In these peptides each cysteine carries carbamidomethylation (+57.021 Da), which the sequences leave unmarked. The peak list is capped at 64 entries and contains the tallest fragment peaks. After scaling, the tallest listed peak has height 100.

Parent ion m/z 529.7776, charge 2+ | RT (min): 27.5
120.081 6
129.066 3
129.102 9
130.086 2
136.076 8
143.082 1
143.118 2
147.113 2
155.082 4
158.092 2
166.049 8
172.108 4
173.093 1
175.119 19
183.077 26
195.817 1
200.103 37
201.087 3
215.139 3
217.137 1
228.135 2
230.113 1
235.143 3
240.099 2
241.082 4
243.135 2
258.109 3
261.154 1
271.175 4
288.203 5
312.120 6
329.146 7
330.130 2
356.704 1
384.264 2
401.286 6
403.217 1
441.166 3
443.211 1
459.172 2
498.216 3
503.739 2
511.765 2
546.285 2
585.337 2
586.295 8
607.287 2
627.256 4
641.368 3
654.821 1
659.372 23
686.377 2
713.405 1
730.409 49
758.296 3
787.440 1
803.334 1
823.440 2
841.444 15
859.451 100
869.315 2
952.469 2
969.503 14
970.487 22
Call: AQEAEQ[Deamidated]LLR 98%
Monoisotopic mass: 1057.5404 Da; Precursor error: +0.2 ppm; Explained intensity: 78%; Cleavages seen: 6 of 8; Observed mass: 1057.541 Da; Order taken from the database: A1-Q2, E5-Q6
Annotated peaks:
120.081 6 ?
129.066 3 ?
129.102 9 ?
130.086 2 ?
136.076 8 ?
143.082 1 ?
143.118 2 ?
147.113 2 ?
155.082 4 ?
158.092 2 y1-17
166.049 8 ?
172.108 4 a2
173.093 1 internal EA-28
175.119 19 y1
183.077 26 b2-17
195.817 1 ?
200.103 37 b2
201.087 3 internal EA
215.139 3 internal Q[Deamidated]L-28
217.137 1 ?
228.135 2 ?
230.113 1 internal QE-28
235.143 3 ?
240.099 2 internal QE-18
241.082 4 ?
243.135 2 internal Q[Deamidated]L
258.109 3 internal QE
261.154 1 ?
271.175 4 y2-17
288.203 5 y2
312.120 6 b3-17
329.146 7 b3
330.130 2 internal EAE
356.704 1 y6-18(2+)
384.264 2 y3-17
401.286 6 y3
403.217 1 ?
441.166 3 ?
443.211 1 internal AEQ[Deamidated]L
459.172 2 internal EAEQ[Deamidated]
498.216 3 ?
503.739 2 ?
511.765 2 ?
546.285 2 ?
585.337 2 ?
586.295 8 ?
607.287 2 ?
627.256 4 ?
641.368 3 y5-18
654.821 1 ?
659.372 23 y5
686.377 2 ?
713.405 1 ?
730.409 49 y6
758.296 3 ?
787.440 1 ?
803.334 1 ?
823.440 2 ?
841.444 15 y7-18
859.451 100 y7
869.315 2 ?
952.469 2 ?
969.503 14 y8-18
970.487 22 y8-17

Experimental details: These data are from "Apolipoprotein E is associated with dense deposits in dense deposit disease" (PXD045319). Taxon: Homo sapiens. The sample: material: laser-microdissected glomeruli (FFPE kidney biopsy). Digestion enzyme: trypsin.